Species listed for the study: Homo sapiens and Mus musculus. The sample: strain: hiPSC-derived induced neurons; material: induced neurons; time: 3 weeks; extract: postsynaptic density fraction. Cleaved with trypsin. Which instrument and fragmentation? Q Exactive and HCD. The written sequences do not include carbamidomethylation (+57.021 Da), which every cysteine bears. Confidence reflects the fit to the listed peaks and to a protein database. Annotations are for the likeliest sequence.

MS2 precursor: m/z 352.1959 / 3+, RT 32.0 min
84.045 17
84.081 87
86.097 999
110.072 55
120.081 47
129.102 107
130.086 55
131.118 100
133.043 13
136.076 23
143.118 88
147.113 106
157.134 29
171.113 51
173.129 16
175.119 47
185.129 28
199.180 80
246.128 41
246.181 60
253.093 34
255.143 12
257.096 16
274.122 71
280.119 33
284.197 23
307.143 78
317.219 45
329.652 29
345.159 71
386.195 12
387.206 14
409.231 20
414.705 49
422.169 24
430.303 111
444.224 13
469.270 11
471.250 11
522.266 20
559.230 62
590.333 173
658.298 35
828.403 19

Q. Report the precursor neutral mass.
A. 1053.566 Da, where the mass equals 3 times (m/z − 1.00728).

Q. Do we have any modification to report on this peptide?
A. Nope.

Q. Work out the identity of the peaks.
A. {"84.081": "Imm-K-17", "86.097": "Imm-L/I", "110.072": "Imm-H", "129.102": "y1-18", "130.086": "y1-17", "133.043": "Imm-C(cam)", "143.118": "int(LG-28)", "147.113": "y1", "171.113": "int(LG)", "199.180": "a2", "253.093": "int(HD)", "280.119": "y4(2+)", "284.197": "b3", "307.143": "y2", "329.652": "y5(2+)", "386.195": "y6(2+)", "414.705": "y7(2+)", "422.169": "y3", "471.250": "y8(2+)", "559.230": "y4", "658.298": "y5", "828.403": "y7"}

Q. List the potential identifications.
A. LLGLVHDCK, secure, 99%

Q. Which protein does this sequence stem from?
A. Neurogenin-2 (NEUROG2, Q9H2A3, Homo sapiens), residues 79 to 87.

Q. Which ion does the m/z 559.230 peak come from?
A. Peak at m/z 559.230, assigned y4: the last 4 residues (HDCK), charge 1+.